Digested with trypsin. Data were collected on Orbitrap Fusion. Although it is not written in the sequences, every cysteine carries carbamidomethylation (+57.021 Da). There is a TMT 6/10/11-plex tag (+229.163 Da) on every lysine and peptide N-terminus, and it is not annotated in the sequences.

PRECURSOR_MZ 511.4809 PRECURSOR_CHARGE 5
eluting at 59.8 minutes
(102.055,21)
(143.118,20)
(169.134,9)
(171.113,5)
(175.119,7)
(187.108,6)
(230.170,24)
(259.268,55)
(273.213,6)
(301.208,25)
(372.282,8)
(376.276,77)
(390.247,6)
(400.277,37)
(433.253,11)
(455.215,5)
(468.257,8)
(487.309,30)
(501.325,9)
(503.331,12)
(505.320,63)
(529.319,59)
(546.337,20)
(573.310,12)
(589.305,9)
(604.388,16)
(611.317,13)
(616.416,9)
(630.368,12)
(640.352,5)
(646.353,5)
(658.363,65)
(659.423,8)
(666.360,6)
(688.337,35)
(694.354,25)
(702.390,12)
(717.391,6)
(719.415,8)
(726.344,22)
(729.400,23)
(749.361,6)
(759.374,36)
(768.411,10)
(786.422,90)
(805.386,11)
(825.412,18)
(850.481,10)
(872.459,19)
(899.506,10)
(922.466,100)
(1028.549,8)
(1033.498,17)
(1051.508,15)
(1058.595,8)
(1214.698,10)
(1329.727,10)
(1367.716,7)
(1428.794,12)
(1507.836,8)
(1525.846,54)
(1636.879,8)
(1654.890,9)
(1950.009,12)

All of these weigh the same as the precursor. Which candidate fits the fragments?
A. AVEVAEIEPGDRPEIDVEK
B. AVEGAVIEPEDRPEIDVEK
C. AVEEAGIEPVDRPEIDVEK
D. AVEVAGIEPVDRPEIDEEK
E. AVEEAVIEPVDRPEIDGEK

C, i.e. AVEEAGIEPVDRPEIDVEK.

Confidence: 0.99
Peak annotations: {"imm. E": 102.055, "int. GI-CO": 143.118, "int. GI": 171.113, "intact tag": 230.170, "a1": 273.213, "b1": 301.208, "a2": 372.282, "y1": 376.276, "b2": 400.277, "int. PEID": 455.215, "int. PVDR": 468.257, "y2-H2O": 487.309, "a3": 501.325, "y2": 505.320, "b3": 529.319, "y3": 604.388, "a4": 630.368, "b4-H2O": 640.352, "b4": 658.363, "int. PVDRPE": 694.354, "y4-NH3": 702.390, "y4": 719.415, "b5": 729.400, "b6-H2O": 768.411, "b6": 786.422, "b7": 899.506, "b8": 1028.549, "y7": 1058.595, "y8": 1214.698, "y9": 1329.727, "y10": 1428.794, "y11-H2O": 1507.836, "y11": 1525.846, "y12-H2O": 1636.879, "y12": 1654.890, "b16": 1950.009}